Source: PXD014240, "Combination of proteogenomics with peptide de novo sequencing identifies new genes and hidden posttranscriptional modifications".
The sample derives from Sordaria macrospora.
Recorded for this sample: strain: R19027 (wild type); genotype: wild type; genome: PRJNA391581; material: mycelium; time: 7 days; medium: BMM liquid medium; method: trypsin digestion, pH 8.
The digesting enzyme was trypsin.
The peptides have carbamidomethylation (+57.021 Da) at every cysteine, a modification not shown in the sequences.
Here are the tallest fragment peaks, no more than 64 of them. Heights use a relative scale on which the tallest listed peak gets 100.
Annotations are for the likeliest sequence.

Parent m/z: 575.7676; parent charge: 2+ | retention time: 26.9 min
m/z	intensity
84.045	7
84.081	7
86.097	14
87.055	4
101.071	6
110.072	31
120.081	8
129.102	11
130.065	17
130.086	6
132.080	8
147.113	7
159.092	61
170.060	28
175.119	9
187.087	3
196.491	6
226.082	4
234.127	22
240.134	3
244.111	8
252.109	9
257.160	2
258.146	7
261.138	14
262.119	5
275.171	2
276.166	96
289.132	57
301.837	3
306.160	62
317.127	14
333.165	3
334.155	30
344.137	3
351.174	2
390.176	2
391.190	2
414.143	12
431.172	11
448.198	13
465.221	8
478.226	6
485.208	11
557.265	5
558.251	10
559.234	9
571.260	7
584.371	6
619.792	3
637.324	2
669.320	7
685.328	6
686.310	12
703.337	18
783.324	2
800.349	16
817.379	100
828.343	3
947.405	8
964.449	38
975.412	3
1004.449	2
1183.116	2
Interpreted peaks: imm. Q-NH3 84.045, imm. N 87.055, imm. Q 101.071, imm. F 120.081, imm. W 159.092, y1 175.119, int(FN) 262.119, y2 276.166, a2 306.160, b2 334.155, int(FNQ) 390.176, y3 391.190, b3-NH3 431.172, b3 448.198, y4 478.226, y5-H2O 557.265, b4-H2O 558.251, b4-NH3 559.234, y6-H2O 685.328, y6-NH3 686.310, y6 703.337, y7-NH3 800.349, y7 817.379, y8 964.449
Peptide call: WFNQPSDTR, probability 99%
Elemental formula: C51H71N15O16
Monoisotopic mass: 1149.5203 Da
Intensity explained: 59%
Cleavages seen: 7 of 8
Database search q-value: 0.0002
Species: Sordaria macrospora
Measured neutral mass: 1149.521 Da